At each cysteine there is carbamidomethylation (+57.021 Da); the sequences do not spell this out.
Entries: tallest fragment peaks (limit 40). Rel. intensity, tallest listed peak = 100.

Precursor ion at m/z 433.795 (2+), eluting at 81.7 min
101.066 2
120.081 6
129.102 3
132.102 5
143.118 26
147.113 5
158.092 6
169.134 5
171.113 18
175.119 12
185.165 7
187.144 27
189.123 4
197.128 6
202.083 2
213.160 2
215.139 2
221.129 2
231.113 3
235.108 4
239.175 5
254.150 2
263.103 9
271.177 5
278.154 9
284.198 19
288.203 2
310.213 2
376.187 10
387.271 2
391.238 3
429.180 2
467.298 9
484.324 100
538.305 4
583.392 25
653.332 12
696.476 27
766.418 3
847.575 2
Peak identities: 175.119 (y1 +R), 288.203 (y2 +L), 387.271 (y3 +V), 484.324 (y4 +P), 583.392 (y5 +V), 696.476 (y6 +L), 171.113 (b2 +GL), 284.198 (b3 +L), 158.092 (y1-17), 271.177 (y2-17), 467.298 (y4-17), 143.118 (a2), 169.134 (int VP-28), 185.165 (int LV-28), 197.128 (int VP), 213.160 (int LV), 310.213 (int LVP)
Peptide matches:
1) GLLVPVLR: 0.99
PTMs: none
Elemental formula: C41H75N11O9
Monoisotopic mass: 865.5749 Da
Cleavages seen: 6 of 7
Neutral mass: 865.575 Da
Stretches of unproven order: G1-L2

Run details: The study traces how sperm conjugation evolved across arthropods and uses comparative proteomics of spermatostyles (sperm conjugate structures) from true bugs to test for molecular convergence with beetles. Spermatostyles pooled from several males were prepared in two replicate samples per species, each split into four gel slices. Sample conditions: organism: Cuerna striata; material: spermatostyles (pooled from several males); extract: SDS-PAGE gel slice, in-gel tryptic digest; fraction: gel slice 3. For digestion, trypsin was used. Mass spectrometer: Orbitrap Fusion Lumos.